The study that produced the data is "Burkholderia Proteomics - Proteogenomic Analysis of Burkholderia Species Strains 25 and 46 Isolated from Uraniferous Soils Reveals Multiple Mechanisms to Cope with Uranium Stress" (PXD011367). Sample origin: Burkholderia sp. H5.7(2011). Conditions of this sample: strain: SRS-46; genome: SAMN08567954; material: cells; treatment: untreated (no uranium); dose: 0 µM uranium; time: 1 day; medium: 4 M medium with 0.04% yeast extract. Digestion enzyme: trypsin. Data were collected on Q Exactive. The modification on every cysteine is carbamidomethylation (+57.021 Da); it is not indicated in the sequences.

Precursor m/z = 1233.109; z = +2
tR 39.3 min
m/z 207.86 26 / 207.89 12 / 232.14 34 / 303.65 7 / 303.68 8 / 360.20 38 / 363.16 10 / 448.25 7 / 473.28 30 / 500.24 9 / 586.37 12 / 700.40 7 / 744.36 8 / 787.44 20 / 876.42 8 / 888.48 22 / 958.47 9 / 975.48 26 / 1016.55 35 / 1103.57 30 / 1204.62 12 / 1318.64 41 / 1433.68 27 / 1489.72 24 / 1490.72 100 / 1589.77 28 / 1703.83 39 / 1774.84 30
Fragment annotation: y2 = 232.14, y3 = 360.20, y4 = 473.28, y5 = 586.37, y6 = 700.40, y7 = 787.44, y8 = 888.48, y10 = 1016.55, y11 = 1103.57, y12 = 1204.62, y13 = 1318.64, y14 = 1433.68, y15 = 1490.72, y16 = 1589.77, y17 = 1703.83, y18 = 1774.84, b9 = 876.42, b10 = 975.48, b8-H2O = 744.36, b10-NH3 = 958.47, int. GAAY = 363.16
Interpretation: LGAAYSQANVGS(+27.99)NTSGATSNLLQGR [strong, 85%]
Elemental formula: C101H165N33O39
Calculated monoisotopic mass: 2464.1942 Da
Intensity explained: 86%
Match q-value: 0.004
Protein match: Porin (WK57_31120, A0AA40UUW4)
Position in protein: 205-229
Precursor neutral mass: 2464.203 Da
Stretches of unproven order: L1-Q7, G16-A17, G24-R25